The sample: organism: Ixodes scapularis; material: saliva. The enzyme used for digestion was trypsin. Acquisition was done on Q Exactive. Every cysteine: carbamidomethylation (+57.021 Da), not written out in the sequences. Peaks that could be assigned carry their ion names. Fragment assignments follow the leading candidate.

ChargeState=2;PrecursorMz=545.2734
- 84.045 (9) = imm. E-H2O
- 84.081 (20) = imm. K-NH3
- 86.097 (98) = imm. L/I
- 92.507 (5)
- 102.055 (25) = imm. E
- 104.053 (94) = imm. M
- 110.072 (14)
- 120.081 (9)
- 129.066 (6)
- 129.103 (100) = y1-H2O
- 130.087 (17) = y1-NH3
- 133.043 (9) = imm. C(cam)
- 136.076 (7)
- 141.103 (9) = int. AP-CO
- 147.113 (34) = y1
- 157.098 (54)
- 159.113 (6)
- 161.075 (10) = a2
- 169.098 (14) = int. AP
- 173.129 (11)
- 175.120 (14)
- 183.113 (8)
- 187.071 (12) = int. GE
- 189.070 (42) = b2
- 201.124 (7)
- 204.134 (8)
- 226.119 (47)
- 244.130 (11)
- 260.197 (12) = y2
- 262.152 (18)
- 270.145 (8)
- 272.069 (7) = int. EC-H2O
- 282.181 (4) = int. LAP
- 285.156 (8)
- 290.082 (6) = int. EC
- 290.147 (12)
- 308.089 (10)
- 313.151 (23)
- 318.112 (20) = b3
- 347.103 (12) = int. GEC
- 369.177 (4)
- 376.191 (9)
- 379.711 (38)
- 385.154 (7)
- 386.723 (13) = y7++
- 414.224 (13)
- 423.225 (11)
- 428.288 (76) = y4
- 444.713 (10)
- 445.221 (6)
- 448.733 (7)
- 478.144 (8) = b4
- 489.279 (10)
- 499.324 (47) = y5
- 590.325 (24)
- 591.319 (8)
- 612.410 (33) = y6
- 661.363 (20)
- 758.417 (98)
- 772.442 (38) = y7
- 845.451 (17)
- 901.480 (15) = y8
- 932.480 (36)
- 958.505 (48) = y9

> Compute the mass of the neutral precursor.
1088.532 Da, where the mass equals 2 times (m/z − 1.00728).

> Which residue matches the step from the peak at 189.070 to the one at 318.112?
The separation is 129.042, consistent with glutamate (E) at residue mass 129.043.

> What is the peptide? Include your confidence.
MGECLAPALK
Posterior probability: 0.99

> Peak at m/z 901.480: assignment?
It is y8 at m/z 901.480: the last 8 residues (ECLAPALK), charge 1+.

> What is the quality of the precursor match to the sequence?
Calc. m/z 545.2752, error -3.3 ppm.

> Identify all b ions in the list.
b2, b3 and b4.